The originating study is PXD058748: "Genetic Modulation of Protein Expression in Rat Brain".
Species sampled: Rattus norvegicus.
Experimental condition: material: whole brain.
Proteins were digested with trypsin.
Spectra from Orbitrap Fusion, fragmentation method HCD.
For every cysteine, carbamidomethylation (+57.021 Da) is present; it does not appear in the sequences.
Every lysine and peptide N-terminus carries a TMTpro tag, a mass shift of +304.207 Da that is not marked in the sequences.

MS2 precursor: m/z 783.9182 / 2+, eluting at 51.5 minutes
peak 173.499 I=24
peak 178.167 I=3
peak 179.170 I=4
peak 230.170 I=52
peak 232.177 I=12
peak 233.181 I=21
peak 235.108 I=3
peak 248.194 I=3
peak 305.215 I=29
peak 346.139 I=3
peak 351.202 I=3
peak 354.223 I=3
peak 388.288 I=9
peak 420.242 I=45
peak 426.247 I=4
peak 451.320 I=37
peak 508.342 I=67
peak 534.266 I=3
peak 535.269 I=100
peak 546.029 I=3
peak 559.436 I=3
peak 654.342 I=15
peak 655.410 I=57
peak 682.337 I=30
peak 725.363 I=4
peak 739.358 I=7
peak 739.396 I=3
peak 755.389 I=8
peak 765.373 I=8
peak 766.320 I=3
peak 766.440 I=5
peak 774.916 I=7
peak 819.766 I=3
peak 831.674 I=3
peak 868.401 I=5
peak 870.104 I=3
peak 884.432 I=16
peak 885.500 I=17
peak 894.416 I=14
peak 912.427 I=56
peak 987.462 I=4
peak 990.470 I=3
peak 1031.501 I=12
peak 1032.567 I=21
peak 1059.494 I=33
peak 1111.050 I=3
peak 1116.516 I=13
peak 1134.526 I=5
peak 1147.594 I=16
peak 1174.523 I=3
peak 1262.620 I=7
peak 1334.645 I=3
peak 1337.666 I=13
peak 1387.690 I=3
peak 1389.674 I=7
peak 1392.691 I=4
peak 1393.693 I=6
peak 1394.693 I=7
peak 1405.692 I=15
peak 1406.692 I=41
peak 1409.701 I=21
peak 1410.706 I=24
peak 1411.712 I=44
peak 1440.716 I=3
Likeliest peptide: DDFTEFGK, 0.99
Elemental formula: C59[13C]14H109N11[15N]4O22 | Theoretical neutral mass: 1565.8223 Da | Error: -0.3 ppm | Cleavages seen: 6 of 7 | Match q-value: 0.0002
Assignments: intact tag at 305.215, b1 at 420.242, y1 at 451.320, y2 at 508.342, b2 at 535.269, a3 at 654.342, y3 at 655.410, b3 at 682.337, b4-H2O at 765.373, y4-H2O at 766.440, precursor-H2O^2 at 774.916, a5 at 884.432, y5 at 885.500, b5-H2O at 894.416, b5 at 912.427, a6 at 1031.501, y6 at 1032.567, b6 at 1059.494, b7 at 1116.516, y7 at 1147.594